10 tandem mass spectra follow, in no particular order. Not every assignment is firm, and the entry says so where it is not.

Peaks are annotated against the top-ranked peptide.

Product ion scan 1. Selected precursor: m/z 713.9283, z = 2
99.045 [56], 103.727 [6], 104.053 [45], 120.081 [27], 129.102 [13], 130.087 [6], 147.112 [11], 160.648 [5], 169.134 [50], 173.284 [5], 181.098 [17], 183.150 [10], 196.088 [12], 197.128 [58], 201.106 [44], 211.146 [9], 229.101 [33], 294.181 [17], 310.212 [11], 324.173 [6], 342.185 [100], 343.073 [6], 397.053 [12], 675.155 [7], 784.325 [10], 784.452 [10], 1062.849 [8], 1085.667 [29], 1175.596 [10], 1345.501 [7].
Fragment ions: 147.112 [y1] | 1085.667 [y10] | 229.101 [b2] | 342.185 [b3] | 129.102 [y1-H2O] | 130.087 [y1-NH3] | 324.173 [b3-H2O] | 201.106 [a2] | 169.134 [int(PV-CO)] | 183.150 [int(PI-CO)] | 197.128 [int(PV)] | 211.146 [int(PI)] | 310.212 [int(IPV)] | 104.053 [imm(M)] | 120.081 [imm(F)]
Match: MPIPVIQAFGILK - 90%
Molecular formula: C69H115N15O15S
Theoretical neutral mass: 1425.8418 Da
Bond coverage: 3 of 12
Order not shown by the fragments: M1-P2, P4-L12

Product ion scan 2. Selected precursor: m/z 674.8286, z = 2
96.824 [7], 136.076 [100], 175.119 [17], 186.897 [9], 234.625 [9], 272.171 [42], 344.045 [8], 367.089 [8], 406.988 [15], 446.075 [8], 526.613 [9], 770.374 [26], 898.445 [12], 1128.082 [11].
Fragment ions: 175.119 [y1] | 272.171 [y2] | 770.374 [y7] | 898.445 [y8] | 136.076 [imm(Y)]
Match: VSYTQGQSPEPR - 90%
Molecular formula: C57H89N17O21
Theoretical neutral mass: 1347.6419 Da
Bond coverage: 4 of 11
Order not shown by the fragments: V1-T4, G6-E10

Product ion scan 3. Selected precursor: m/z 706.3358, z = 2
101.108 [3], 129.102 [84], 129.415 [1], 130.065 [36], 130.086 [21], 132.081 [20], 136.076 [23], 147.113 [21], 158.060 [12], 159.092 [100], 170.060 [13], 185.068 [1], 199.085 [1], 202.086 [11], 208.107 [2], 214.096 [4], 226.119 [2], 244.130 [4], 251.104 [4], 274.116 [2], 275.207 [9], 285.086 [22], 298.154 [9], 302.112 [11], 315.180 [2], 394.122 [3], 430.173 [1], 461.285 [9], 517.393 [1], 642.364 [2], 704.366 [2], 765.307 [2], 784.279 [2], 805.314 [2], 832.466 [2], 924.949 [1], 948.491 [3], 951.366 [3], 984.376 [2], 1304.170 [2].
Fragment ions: 147.113 [y1] | 275.207 [y2] | 461.285 [y3] | 704.366 [y5] | 832.466 [y6] | 302.112 [b2] | 951.366 [b7] | 129.102 [y1-H2O] | 130.086 [y1-NH3] | 805.314 [b6-NH3] | 274.116 [a2] | 244.130 [int(DK)] | 315.180 [int(WK)] | 394.122 [int(DYD)] | 430.173 [int(NEW)] | 101.108 [imm(K)] | 136.076 [imm(Y)] | 159.092 [imm(W)]
Match: WDYDKNEWKK - 98%
Molecular formula: C66H90N16O19
Theoretical neutral mass: 1410.6568 Da
Bond coverage: 6 of 9
Order not shown by the fragments: W1-D2, Y3-D4, N6-E7

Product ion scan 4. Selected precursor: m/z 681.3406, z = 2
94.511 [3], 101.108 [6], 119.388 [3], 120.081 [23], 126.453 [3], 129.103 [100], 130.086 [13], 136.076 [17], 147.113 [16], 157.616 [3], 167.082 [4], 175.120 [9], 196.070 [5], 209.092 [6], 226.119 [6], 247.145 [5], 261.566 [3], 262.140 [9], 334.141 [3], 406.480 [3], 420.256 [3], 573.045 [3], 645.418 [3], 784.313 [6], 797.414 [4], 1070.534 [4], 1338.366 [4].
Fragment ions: 147.113 [y1] | 262.140 [y2] | 1070.534 [y10] | 129.103 [y1-H2O] | 130.086 [y1-NH3] | 101.108 [a1] | 334.141 [int(FGE)] | 120.081 [imm(F)] | 136.076 [imm(Y)]
Match: KYGASFGEFIDK - 90%
Molecular formula: C64H92N14O19
Theoretical neutral mass: 1360.6663 Da
Bond coverage: 3 of 11
Order not shown by the fragments: K1-Y2, G3-I10

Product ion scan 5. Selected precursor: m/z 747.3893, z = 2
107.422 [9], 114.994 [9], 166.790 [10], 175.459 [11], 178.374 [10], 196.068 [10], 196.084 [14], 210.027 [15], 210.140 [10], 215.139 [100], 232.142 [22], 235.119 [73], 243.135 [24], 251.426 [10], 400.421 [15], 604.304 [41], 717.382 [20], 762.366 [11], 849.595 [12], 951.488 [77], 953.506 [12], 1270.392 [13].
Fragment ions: 232.142 [y2] | 604.304 [y6] | 717.382 [y7] | 951.488 [y9] | 243.135 [b2] | 215.139 [a2] | 235.119 [int(PH)]
Match: EIAGATPHITAAEGR - 90%
Molecular formula: C63H104N20O22
Theoretical neutral mass: 1492.7634 Da
Bond coverage: 5 of 14
Order not shown by the fragments: E1-I2, A3-T6, P7-H8, T10-E13, G14-R15

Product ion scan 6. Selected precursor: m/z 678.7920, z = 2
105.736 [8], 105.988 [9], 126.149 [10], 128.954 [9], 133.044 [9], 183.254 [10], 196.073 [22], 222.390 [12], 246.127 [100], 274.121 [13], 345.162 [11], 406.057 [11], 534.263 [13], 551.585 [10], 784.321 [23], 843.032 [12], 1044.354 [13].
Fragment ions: 784.321 [y6] | 274.121 [b2] | 345.162 [b3] | 133.044 [a1] | 246.127 [a2]
Match: C[Carbamidomethyl]LAPMM[Oxidation]SEVM[Oxidation]R - 50%; else C[Carbamidomethyl]LAPM[Oxidation]M[Oxidation]SEVMR - 25%; else C[Carbamidomethyl]LAPM[Oxidation]MSEVM[Oxidation]R - 15%

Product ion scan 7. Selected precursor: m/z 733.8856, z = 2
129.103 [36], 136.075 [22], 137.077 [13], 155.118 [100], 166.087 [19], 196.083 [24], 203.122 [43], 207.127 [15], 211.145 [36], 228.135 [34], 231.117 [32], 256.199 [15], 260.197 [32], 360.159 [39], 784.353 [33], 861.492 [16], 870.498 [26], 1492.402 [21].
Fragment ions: 260.197 [y2] | 861.492 [y7] | 231.117 [b2] | 360.159 [b3] | 129.103 [y1-H2O] | 203.122 [a2] | 136.075 [imm(Y)]
Match: VMEVM[Oxidation]PLIYDLK - 90%
Molecular formula: C67H111N13O19S2
Theoretical neutral mass: 1465.7561 Da
Bond coverage: 4 of 11
Order not shown by the fragments: V1-M2, V4-M5, P6-D10, L11-K12

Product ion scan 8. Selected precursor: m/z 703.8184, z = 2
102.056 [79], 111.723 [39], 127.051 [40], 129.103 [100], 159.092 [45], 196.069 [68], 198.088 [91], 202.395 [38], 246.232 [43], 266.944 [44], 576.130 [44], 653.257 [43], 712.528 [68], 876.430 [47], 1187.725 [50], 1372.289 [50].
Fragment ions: 876.430 [y7] | 102.056 [imm(E)] | 159.092 [imm(W)]
Match: TEGQDWGKSDQR - 45%

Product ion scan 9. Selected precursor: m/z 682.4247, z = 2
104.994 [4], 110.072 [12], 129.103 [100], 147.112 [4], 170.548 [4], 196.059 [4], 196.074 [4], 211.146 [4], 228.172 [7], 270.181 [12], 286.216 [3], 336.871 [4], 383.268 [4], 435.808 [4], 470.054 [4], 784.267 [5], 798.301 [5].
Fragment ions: 147.112 [y1] | 129.103 [y1-H2O] | 228.172 [y2-H2O] | 110.072 [imm(H)]
Match: KSVLAVGIGHVGVK - 50%

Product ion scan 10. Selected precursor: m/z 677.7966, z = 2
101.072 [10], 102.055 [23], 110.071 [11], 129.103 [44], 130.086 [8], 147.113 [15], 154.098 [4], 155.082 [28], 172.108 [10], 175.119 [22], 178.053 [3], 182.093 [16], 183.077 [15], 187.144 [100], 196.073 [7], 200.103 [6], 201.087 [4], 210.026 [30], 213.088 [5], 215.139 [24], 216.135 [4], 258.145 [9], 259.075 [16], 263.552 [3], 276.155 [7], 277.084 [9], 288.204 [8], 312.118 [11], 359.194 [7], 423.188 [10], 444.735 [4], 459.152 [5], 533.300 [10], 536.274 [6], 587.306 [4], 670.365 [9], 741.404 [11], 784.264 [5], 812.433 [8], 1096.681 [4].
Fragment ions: 147.113 [y1] | 276.155 [y2] | 423.188 [y3] | 536.274 [y4] | 200.103 [b2] | 129.103 [y1-H2O] | 130.086 [y1-NH3] | 258.145 [y2-H2O] | 359.194 [y3-CH4SO] | 587.306 [y5-CH4SO] | 182.093 [b2-H2O] | 183.077 [b2-NH3] | 312.118 [b3-NH3] | 459.152 [b4-NH3] | 101.072 [a1] | 172.108 [a2] | 102.055 [imm(E)]
Match: QAEM[Oxidation]LDDLM[Oxidation]EK - 95%
Molecular formula: C54H91N13O23S2
Theoretical neutral mass: 1353.5792 Da
Bond coverage: 5 of 10
Order not shown by the fragments: Q1-A2, E3-D7

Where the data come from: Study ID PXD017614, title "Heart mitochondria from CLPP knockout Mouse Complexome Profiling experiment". The sample analysed here came from Mus musculus. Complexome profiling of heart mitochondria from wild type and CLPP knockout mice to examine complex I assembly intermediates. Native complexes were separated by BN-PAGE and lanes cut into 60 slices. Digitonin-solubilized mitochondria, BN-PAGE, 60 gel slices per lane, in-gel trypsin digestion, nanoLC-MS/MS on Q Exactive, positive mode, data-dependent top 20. Digested with trypsin. For these measurements the instrument was Q Exactive. Peaks come from MaxQuant's processed lists, in which most multiply charged fragments are given as 1+.